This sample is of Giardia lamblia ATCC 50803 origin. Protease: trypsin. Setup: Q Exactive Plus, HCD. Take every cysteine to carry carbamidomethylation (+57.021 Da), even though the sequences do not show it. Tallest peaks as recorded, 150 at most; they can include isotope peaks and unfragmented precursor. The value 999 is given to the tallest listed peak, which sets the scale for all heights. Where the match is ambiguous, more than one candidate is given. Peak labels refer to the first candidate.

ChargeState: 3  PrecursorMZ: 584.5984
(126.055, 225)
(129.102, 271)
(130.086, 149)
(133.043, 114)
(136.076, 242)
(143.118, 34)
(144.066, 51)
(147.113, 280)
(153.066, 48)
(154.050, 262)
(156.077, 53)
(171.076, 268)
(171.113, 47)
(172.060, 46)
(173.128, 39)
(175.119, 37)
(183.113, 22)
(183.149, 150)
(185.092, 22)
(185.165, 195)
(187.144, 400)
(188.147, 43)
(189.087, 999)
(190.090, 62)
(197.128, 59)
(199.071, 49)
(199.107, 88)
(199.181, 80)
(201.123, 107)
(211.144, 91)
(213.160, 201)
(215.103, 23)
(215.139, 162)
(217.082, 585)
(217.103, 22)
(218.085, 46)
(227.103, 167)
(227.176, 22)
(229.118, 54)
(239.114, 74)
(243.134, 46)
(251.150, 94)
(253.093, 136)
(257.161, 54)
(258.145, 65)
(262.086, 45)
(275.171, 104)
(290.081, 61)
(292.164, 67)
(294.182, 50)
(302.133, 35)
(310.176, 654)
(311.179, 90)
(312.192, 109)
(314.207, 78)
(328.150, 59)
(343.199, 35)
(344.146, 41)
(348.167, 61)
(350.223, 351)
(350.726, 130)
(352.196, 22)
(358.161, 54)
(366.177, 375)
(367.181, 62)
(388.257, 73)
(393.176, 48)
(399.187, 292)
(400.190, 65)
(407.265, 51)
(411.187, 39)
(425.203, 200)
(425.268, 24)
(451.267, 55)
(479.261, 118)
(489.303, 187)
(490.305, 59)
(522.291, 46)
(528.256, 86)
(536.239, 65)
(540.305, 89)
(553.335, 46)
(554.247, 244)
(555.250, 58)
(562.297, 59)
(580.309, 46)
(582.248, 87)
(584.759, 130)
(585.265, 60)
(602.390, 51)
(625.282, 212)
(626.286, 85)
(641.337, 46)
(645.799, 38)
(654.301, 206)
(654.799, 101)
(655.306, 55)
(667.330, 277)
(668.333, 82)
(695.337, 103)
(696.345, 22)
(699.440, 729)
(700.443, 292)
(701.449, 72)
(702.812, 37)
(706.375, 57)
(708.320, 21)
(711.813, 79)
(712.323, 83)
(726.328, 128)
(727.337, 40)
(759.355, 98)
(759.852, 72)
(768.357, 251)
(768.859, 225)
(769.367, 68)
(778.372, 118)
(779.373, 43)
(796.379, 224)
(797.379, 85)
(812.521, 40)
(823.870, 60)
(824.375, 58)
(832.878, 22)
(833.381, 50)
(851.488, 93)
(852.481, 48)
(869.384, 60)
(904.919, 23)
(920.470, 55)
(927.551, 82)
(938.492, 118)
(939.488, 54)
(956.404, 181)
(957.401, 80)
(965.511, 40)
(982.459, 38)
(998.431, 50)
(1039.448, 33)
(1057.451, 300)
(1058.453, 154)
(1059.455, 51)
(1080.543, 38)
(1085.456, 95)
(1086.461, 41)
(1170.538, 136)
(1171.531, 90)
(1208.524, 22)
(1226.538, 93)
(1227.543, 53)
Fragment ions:
* 147.113 = y1
* 310.176 = y2
* 425.203 = y3
* 554.247 = y4
* 667.330 = y5
* 1057.451 = y8
* 1170.538 = y9
* 654.301 = y10(2+)
* 711.813 = y11(2+)
* 768.357 = y12(2+)
* 832.878 = y13(2+)
* 217.082 = b2
* 582.248 = b5
* 695.337 = b6
* 796.379 = b7
* 1085.456 = b9
* 129.102 = y1-18
* 130.086 = y1-17
* 292.164 = y2-18
* 536.239 = y4-18
* 1039.448 = y8-18
* 702.812 = y11-18(2+)
* 759.355 = y12-18(2+)
* 823.870 = y13-18(2+)
* 199.071 = b2-18
* 778.372 = b7-18
* 189.087 = a2
* 187.144 = int(LT-28)
* 197.128 = int(LT-18)
* 201.123 = int(LD-28)
* 215.139 = int(LT)
* 229.118 = int(LD)
* 243.134 = int(EL)
* 251.150 = int(HL)
* 253.093 = int(DH)
* 262.086 = int(TC)
* 290.081 = int(CE)
* 352.196 = int(HLT)
* 358.161 = int(ELD)
* 366.177 = int(LDH)
* 479.261 = int(LDHL)
* 133.043 = C(cam) immonium
* 136.076 = Y immonium
* 188.147 = int(LT-28) 13C
* 190.090 = a2 13C
* 218.085 = b2 13C
* 311.179 = y2 13C
* 367.181 = int(LDH) 13C
* 555.250 = y4 13C
* 654.799 = y10(2+) 13C
* 655.306 = y10(2+) 13C2
* 668.333 = y5 13C
* 696.345 = b6 13C
* 759.852 = y12-18(2+) 13C
* 768.859 = y12(2+) 13C
* 769.367 = y12(2+) 13C2
* 779.373 = b7-18 13C
* 797.379 = b7 13C
* 824.375 = y13-18(2+) 13C
* 1058.453 = y8 13C
* 1059.455 = y8 13C2
* 1086.461 = b9 13C
Call: SELDHLTCELEDYK
Reliability: very high
Other contenders: none
PTMs: only the fixed ones
Chemical formula: C74H114N18O29S
Calculated mass: 1750.7720 Da
Error: +0.8 ppm
Intensity explained: 53%
Species: Giardia intestinalis
Order not shown by the fragments: C8-E9